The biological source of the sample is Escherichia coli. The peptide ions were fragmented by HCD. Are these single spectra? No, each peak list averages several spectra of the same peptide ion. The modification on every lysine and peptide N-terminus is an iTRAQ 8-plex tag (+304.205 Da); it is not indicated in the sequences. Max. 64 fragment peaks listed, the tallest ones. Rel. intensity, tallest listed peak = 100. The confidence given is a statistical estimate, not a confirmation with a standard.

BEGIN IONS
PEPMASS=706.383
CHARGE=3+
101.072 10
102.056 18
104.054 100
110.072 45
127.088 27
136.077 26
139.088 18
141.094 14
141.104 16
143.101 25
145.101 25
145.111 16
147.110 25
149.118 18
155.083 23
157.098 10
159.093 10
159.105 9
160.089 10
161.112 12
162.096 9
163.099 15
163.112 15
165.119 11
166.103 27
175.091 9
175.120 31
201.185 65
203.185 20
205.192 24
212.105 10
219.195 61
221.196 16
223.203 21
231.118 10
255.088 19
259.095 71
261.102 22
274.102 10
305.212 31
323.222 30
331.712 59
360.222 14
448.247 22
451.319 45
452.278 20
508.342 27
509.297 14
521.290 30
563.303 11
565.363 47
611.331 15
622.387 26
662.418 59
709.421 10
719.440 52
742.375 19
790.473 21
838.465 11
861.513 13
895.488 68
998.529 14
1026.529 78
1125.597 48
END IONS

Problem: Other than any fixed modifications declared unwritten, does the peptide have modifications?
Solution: None.

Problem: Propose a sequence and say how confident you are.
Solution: FGISEGMVMAAGPGGK
Chance of being right: 0.99

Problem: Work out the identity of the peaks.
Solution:
Imm-E 102.056
Imm-M 104.054
internal GP-CO 127.088
internal GP 155.083
internal GPG 212.105
internal MV 231.118
internal SEG 274.102
tag ion 305.212
y4++ 331.712
y5++ 360.222
y1 451.319
b1 452.278
y2 508.342
y3 565.363
b3 622.387
y4 662.418
b4 709.421
y5 719.440
y6 790.473
b5 838.465
y7 861.513
b6 895.488
a7 998.529
b7 1026.529
b8 1125.597

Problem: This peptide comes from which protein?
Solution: Methionine--tRNA ligase (metG, P00959), residues 644 to 659.

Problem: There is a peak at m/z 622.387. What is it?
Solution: What appears at m/z 622.387 is b3, namely the first 3 residues (FGI), charge 1+.